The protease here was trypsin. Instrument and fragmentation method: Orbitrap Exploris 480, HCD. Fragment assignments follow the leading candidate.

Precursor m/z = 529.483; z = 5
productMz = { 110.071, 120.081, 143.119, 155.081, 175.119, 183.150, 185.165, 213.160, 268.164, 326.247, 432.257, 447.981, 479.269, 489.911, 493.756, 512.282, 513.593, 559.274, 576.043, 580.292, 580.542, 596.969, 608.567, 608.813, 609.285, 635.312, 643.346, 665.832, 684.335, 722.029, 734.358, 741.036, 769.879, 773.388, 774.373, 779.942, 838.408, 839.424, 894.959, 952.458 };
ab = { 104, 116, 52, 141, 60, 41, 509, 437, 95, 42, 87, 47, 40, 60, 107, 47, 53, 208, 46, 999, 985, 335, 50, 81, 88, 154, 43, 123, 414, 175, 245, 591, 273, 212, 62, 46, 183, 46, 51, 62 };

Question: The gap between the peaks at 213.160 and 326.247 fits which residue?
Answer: The residue mass of leucine or isoleucine (L/I) is 113.084, which matches the gap of 113.087.

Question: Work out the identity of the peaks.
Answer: 175.119 = y1 +R, 432.257 = y3 +KE, 493.756 = y8^2, 609.285 = y10^2 +CQ, 665.832 = y11^2 +L, 734.358 = y12^2 +H, 489.911 = y12^3, 769.879 = y13^2 +A, 513.593 = y13^3, 838.408 = y14^2 +H, 559.274 = y14^3, 894.959 = y15^2 +I, 596.969 = y15^3, 952.458 = y16^2 +D, 635.312 = y16^3, 684.335 = y17^3 +F, 722.029 = y18^3 +L, 741.036 = y19^3 +G, 773.388 = y20^3 +P, 213.160 = b2 +LV, 326.247 = b3 +L, 185.165 = a2, 155.081 = PG internal, 268.164 = LPG internal, 643.346 = PGLFDI internal, 110.071 = immonium H, 120.081 = immonium F

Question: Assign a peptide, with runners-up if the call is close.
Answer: LVLPGLFDIHAHLCQPGREDKER
ID confidence: very likely
Could also be: LVLPGLFDLHAHLCQPGREDKER [long shot]

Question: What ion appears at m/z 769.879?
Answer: The ion at m/z 769.879 is y13^2, corresponding to the last 13 residues (AHLCQPGREDKER), charge 2+.

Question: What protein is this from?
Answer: Dihydroorotase, multifunctional complex type (Amuc_0111, B2ULR2), residues 52 to 74.